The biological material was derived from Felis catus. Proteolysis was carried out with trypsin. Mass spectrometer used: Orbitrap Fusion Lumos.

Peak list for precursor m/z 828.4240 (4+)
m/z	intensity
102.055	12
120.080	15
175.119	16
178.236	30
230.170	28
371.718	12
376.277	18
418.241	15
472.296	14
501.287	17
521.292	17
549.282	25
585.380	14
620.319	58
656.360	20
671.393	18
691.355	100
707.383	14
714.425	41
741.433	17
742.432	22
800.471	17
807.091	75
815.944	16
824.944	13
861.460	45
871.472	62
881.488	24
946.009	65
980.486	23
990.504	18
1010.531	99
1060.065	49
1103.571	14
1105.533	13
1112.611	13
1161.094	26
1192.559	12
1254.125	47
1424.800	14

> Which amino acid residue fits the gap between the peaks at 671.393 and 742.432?
Taking the difference yields 71.039, in agreement with alanine (A), residue mass 71.037.

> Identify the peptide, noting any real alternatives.
1. [+229.1629]-AAELGAELGAQAISHLEEVSDEGIAAMATAR | 99%

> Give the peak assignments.
175.119 y1; 418.241 y4; 549.282 y5; 620.319 y6; 691.355 y7; 861.460 y9; 990.504 y10; 1105.533 y11; 1192.559 y12; 980.486 y29 3+; 501.287 b3; 671.393 b5; 742.432 b6; 871.472 b7; 1112.611 b10; 1424.800 b13; 824.944 b15 2+; 881.488 b16 2+; 946.009 b17 2+; 1010.531 b18 2+; 1060.065 b19 2+; 1103.571 b20 2+; 1161.094 b21 2+; 1254.125 b23 2+; 815.944 b15-H2O 2+; 102.055 Imm-E; 230.170 tag ion

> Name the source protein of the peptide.
Probable imidazolonepropionase (AMDHD1, A0ABI7XUB9), residues 350 to 380.

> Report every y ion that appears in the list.
y1, y4, y5, y6, y7, y9, y10, y11, y12 and y29.

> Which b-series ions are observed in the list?
b3, b5, b6, b7, b10, b13, b15, b16, b17, b18, b19, b20, b21 and b23.

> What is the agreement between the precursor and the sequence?
Error in ppm: -1.4 (calculated m/z 828.4251).